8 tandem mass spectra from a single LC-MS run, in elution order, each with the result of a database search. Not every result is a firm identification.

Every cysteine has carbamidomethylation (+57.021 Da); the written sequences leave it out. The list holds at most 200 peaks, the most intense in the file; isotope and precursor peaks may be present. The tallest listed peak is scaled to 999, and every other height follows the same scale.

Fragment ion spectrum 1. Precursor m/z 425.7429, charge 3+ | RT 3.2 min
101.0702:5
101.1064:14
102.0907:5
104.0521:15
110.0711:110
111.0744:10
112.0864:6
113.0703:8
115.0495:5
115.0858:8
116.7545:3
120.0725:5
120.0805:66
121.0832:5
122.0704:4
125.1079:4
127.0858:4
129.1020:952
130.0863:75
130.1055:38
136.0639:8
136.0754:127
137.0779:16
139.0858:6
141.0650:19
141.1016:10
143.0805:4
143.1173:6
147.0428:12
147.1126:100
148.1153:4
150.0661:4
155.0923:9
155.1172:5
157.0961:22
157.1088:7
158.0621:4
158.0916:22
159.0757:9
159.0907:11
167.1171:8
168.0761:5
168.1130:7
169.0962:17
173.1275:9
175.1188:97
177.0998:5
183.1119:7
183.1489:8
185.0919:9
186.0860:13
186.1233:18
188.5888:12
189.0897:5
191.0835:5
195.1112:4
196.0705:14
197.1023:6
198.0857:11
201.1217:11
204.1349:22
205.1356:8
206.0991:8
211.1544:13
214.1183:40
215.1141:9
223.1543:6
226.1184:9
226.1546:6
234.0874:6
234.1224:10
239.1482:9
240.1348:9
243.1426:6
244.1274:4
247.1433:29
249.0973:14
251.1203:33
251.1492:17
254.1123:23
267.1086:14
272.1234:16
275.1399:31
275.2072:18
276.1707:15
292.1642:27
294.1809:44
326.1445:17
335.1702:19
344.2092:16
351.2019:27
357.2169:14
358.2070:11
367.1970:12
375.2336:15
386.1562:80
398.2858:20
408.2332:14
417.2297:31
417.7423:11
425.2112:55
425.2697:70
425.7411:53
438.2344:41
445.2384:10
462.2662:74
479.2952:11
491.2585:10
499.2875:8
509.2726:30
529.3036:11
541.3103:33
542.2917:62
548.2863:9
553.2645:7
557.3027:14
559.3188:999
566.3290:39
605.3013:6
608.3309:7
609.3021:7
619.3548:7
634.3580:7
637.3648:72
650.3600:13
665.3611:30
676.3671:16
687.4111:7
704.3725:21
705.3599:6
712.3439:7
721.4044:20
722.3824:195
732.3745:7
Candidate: not identified

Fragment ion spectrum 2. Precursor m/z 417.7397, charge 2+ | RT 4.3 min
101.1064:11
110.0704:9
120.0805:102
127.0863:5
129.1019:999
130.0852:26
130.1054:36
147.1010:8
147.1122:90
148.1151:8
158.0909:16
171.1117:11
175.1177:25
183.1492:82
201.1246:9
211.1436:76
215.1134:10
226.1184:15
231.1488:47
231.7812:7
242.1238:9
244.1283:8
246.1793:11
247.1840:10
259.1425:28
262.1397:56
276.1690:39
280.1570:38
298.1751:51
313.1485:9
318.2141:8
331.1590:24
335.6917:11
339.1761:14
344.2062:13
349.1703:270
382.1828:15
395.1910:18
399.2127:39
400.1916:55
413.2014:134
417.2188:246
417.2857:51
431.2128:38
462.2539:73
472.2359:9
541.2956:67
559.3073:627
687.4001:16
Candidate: FKPLSDK (fairly high)
Assignments: y1 = 147.1122 | y2 = 262.1397 | y3 = 349.1703 | y4 = 462.2539 | y5 = 559.3073 | y5²⁺ = 280.1570 | y6 = 687.4001 | y6²⁺ = 344.2062 | b2 = 276.1690 | y1-H2O = 129.1019 | y1-NH3 = 130.0852 | y2-H2O = 244.1283 | y3-H2O = 331.1590 | y5-H2O = 541.2956 | y6-NH3²⁺ = 335.6917 | b2-NH3 = 259.1425 | int PL-CO = 183.1492 | int LS = 201.1246 | int PL = 211.1436 | int PLS = 298.1751 | int PLSD = 413.2014 | imm(K) = 101.1064 | imm(F) = 120.0805 | y1-H2O 13C = 130.1054 | y1 13C = 148.1151

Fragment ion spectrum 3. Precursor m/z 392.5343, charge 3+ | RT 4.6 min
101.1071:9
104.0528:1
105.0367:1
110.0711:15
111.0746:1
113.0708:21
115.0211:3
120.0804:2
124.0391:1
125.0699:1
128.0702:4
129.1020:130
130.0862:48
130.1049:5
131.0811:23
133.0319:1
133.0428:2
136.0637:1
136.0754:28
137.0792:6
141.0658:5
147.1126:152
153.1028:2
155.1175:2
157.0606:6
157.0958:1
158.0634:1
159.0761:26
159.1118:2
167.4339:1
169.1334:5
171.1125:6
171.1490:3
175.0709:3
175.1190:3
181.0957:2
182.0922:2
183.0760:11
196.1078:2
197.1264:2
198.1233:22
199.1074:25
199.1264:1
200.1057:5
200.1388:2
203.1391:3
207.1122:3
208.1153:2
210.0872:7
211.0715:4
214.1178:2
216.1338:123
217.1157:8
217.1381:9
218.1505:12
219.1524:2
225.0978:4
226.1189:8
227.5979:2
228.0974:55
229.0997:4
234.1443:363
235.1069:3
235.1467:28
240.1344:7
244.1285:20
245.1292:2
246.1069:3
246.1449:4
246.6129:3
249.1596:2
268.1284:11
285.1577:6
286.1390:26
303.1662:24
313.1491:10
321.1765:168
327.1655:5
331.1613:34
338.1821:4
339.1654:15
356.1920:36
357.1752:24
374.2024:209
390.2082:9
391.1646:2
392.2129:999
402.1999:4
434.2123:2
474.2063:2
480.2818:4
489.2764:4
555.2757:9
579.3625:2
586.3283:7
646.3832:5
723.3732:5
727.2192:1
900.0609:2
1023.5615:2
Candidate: unknown

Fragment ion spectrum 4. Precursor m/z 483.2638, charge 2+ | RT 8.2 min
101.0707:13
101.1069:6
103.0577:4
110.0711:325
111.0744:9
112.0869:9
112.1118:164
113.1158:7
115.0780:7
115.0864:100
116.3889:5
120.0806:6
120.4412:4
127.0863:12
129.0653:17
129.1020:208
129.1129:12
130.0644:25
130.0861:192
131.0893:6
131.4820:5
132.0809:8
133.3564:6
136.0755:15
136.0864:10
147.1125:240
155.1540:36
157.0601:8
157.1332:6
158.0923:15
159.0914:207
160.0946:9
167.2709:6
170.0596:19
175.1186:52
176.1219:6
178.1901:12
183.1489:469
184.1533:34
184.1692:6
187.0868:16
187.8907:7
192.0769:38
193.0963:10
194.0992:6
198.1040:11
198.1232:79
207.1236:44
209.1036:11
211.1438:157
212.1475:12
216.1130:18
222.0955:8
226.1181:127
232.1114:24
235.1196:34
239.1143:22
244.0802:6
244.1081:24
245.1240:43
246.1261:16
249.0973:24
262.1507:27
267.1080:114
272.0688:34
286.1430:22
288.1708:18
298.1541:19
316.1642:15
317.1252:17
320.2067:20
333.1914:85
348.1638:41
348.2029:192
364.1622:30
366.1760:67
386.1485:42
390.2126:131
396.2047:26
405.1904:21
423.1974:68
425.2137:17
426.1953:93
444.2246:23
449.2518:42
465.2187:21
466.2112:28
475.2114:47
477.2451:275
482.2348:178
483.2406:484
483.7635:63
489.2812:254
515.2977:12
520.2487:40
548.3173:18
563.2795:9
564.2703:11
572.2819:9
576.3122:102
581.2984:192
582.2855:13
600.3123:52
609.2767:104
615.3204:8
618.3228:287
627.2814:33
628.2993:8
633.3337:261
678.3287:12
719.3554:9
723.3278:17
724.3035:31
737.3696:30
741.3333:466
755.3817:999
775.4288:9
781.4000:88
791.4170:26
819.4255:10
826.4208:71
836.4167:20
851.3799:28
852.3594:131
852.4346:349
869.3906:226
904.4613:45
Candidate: KNFVSQSR (low)
Assignments: y1 = 175.1186 | y2 = 262.1507 | y4 = 477.2451 | b3 = 390.2126 | b4 = 489.2812 | b5 = 576.3122 | b7²⁺ = 396.2047 | y1-NH3 = 158.0923 | y2-NH3 = 245.1240 | b2-NH3 = 226.1181 | a1 = 101.1069 | a5 = 548.3173 | imm(Q) = 101.0707 | imm(R-NH3) = 112.0869 | imm(F) = 120.0806 | imm(R) = 129.1129 | y1 13C = 176.1219 | y2-NH3 13C = 246.1261

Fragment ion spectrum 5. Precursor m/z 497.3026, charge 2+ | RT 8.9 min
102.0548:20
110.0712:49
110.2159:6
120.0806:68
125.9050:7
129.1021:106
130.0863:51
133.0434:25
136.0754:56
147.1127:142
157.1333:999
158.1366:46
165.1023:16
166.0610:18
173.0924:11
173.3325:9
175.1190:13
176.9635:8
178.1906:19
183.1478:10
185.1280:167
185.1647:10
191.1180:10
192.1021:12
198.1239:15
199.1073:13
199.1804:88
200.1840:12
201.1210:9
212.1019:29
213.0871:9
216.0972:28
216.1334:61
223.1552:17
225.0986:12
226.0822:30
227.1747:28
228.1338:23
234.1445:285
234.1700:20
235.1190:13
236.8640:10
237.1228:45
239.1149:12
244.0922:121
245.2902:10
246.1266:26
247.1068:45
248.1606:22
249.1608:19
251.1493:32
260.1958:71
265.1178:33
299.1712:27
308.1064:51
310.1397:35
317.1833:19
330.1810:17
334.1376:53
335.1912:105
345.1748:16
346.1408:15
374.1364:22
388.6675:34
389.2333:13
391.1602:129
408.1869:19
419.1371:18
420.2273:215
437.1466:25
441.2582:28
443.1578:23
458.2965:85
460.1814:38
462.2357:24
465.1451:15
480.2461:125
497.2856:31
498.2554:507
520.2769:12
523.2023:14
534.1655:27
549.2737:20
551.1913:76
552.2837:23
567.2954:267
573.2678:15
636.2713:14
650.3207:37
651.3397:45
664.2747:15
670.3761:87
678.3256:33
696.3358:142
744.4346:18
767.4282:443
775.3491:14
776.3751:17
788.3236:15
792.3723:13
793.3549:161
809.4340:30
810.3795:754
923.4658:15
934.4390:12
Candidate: IIPPDPITK (medium)
Assignments: y1 = 147.1127 | y2 = 248.1606 | y4 = 458.2965 | y6 = 670.3761 | y7 = 767.4282 | b2 = 227.1747 | y1-H2O = 129.1021 | y1-NH3 = 130.0863 | a2 = 199.1804 | a2 13C = 200.1840

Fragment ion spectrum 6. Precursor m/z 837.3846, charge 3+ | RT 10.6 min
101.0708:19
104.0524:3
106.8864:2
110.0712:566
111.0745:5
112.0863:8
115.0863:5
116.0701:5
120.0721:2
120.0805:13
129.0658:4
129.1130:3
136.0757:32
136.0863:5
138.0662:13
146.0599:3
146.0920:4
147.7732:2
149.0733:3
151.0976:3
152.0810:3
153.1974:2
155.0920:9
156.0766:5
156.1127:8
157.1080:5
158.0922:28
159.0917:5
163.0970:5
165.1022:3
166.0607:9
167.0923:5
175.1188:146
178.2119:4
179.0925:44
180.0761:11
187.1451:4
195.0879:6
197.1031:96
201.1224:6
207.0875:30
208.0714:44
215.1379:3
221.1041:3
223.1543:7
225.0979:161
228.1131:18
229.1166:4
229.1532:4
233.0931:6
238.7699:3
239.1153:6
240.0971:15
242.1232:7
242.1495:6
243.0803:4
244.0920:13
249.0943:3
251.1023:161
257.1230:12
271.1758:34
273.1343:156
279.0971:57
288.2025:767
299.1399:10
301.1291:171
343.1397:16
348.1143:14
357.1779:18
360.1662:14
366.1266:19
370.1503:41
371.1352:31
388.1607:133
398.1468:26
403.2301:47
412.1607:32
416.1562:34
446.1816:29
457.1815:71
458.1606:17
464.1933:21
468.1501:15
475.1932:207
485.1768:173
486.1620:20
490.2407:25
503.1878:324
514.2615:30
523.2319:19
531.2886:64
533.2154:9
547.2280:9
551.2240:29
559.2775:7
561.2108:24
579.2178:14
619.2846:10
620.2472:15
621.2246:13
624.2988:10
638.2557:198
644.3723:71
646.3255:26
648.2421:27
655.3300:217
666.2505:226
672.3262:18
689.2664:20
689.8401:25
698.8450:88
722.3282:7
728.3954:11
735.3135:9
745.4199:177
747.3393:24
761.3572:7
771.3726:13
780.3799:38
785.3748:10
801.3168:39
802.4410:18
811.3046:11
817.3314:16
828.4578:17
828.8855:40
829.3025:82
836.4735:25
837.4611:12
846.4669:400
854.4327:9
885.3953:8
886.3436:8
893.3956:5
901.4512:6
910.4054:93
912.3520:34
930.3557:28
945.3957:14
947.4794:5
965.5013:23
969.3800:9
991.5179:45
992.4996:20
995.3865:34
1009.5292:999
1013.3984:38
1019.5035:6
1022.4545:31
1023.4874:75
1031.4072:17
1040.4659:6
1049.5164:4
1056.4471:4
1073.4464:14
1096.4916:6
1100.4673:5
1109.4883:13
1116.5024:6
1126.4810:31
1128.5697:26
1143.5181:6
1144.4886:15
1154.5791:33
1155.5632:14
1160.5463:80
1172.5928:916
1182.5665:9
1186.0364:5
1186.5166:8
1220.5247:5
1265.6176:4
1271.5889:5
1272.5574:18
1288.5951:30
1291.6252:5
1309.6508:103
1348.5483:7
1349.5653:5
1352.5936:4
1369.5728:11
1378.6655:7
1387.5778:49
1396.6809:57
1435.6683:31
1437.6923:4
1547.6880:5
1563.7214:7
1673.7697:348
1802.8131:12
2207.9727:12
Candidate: unassigned

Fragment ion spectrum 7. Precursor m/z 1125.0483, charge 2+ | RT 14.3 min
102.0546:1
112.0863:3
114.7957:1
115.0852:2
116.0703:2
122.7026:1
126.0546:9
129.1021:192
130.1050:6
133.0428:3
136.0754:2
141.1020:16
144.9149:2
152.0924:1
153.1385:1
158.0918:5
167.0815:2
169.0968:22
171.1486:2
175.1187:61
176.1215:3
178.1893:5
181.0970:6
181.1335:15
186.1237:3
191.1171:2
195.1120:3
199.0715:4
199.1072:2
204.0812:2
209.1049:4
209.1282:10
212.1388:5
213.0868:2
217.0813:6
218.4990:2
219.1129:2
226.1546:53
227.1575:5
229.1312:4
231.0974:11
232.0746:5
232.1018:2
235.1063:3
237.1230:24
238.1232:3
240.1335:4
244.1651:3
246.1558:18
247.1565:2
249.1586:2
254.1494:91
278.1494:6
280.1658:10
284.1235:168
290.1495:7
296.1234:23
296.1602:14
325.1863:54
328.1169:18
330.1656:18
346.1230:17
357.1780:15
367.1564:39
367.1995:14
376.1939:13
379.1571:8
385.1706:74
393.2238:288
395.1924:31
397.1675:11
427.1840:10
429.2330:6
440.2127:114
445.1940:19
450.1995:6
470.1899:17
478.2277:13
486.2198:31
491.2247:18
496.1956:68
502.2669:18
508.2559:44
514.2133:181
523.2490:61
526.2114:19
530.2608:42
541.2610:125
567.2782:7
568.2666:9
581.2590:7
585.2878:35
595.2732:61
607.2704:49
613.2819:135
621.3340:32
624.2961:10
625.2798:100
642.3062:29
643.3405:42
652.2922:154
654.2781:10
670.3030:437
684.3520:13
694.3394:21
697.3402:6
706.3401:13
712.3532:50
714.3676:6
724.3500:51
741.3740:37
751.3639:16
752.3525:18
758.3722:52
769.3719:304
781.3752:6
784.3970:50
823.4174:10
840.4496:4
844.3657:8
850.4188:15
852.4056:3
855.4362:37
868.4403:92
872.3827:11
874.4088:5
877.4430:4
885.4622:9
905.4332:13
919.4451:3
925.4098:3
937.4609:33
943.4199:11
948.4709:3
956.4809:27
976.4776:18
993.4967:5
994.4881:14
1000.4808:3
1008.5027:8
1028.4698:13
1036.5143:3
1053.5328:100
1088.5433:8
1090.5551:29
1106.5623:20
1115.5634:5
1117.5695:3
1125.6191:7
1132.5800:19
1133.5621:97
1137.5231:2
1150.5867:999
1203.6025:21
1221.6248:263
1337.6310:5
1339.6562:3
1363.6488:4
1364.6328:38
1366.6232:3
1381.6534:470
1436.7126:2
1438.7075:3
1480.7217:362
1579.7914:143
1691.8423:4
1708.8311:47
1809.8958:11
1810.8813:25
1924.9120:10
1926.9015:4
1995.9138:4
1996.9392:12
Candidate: no confident match

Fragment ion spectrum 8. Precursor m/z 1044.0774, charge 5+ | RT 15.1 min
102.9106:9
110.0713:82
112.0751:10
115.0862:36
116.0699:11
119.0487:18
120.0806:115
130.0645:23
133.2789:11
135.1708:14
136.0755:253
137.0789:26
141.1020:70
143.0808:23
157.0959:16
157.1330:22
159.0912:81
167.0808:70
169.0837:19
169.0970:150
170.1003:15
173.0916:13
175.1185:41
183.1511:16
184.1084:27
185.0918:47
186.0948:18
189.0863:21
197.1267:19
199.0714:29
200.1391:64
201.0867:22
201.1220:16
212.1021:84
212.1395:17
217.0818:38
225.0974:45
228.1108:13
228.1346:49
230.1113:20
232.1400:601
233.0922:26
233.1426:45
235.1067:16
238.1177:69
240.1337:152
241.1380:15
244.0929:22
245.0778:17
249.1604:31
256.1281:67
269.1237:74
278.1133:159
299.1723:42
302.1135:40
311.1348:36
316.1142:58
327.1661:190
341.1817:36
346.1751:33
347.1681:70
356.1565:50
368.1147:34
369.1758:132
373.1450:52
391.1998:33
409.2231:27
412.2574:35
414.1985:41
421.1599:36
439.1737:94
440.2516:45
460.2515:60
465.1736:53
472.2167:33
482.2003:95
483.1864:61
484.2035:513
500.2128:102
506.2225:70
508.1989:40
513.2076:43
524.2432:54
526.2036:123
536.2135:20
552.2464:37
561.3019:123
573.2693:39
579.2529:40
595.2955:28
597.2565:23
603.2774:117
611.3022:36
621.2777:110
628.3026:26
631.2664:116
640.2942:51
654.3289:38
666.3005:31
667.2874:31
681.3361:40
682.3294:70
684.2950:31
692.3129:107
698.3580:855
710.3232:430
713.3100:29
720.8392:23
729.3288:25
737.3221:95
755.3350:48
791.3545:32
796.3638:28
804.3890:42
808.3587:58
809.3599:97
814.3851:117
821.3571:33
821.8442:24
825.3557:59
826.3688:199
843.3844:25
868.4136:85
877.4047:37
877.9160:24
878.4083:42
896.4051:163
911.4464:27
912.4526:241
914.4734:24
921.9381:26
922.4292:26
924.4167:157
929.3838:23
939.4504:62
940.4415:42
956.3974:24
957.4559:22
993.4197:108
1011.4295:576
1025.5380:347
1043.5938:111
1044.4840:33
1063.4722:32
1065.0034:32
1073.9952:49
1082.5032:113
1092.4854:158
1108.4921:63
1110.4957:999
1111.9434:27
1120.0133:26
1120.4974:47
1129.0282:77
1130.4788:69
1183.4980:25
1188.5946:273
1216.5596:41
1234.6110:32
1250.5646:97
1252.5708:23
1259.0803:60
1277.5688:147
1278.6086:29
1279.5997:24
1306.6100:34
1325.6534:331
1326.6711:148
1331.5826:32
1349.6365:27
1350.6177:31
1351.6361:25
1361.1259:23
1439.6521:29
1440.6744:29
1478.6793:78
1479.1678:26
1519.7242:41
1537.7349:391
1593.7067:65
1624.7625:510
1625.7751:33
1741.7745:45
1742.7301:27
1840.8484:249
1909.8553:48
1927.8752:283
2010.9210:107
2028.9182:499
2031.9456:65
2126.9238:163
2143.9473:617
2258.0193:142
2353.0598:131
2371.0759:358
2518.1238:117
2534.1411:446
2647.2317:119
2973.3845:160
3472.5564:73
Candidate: no peptide assigned

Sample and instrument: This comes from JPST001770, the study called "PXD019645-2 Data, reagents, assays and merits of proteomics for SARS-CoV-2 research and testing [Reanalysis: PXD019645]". The digest was prepared with trypsin. The mass spectrometer used for acquisition was Orbitrap Fusion Lumos.